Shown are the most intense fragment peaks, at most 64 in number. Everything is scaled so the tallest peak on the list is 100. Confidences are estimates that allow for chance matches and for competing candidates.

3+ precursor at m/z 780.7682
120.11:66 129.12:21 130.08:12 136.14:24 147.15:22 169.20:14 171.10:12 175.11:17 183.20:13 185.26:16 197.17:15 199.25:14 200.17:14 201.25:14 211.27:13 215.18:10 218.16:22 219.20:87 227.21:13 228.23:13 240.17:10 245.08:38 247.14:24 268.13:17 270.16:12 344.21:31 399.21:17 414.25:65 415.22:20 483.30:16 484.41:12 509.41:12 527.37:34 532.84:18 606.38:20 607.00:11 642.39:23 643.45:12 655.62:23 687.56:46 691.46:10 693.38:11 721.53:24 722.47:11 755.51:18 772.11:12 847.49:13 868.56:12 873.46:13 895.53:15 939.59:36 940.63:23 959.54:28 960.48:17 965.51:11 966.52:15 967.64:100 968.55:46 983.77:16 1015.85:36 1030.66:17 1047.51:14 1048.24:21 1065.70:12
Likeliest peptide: FVGPTRPLVPM[Oxidation]VAGM[Oxidation]LDLPVAK
Posterior probability: 99%
PTMs: oxidation on M11 and oxidation on M15
Molecular formula: C107H178N26O28S2
Mass error: +3.5 ppm
Bonds covered: 13 of 21
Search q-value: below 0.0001
Observed mass: 2339.283 Da
Order not fixed by the main ion series: F1-V2, G3-L8, G14-M15, P19-V20
Fragment ions:
120.11 66 immonium F
129.12 21 y1-H2O
130.08 12 unknown
136.14 24 unknown
147.15 22 y1
169.20 14 unknown
171.10 12 unknown
175.11 17 unknown
183.20 13 unknown
185.26 16 unknown
197.17 15 unknown
199.25 14 unknown
200.17 14 unknown
201.25 14 unknown
211.27 13 unknown
215.18 10 unknown
218.16 22 y2
219.20 87 a2
227.21 13 unknown
228.23 13 unknown
240.17 10 unknown
245.08 38 unknown
247.14 24 b2
268.13 17 unknown
270.16 12 unknown
344.21 31 unknown
399.21 17 unknown
414.25 65 y4
415.22 20 y4 iso1
483.30 16 unknown
484.41 12 unknown
509.41 12 y5-H2O
527.37 34 y5
532.84 18 b10 2+
606.38 20 b11 2+
607.00 11 unknown
642.39 23 y6
643.45 12 y6 iso1
655.62 23 unknown
687.56 46 y13 2+
691.46 10 b13 2+
693.38 11 unknown
721.53 24 unknown
722.47 11 unknown
755.51 18 y7
772.11 12 unknown
847.49 13 unknown
868.56 12 b8
873.46 13 unknown
895.53 15 unknown
939.59 36 a9
940.63 23 unknown
959.54 28 y9
960.48 17 y9 iso1
965.51 11 unknown
966.52 15 unknown
967.64 100 b9
968.55 46 b9 iso1
983.77 16 unknown
1015.85 36 unknown
1030.66 17 y10
1047.51 14 y20 2+
1048.24 21 unknown
1065.70 12 unknown

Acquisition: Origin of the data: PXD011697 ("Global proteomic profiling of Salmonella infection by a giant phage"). Material from Salmonella phage SPN3US was analysed. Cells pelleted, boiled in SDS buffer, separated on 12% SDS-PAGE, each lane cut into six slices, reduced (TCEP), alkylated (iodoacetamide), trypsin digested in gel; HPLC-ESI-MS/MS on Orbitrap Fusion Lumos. Experimental condition: material: cells; medium: M9CA medium with glucose. Cleavage enzyme: trypsin. Spectra were acquired on Orbitrap Fusion Lumos. Low-resolution MS/MS; allow 0.5 m/z on fragment masses.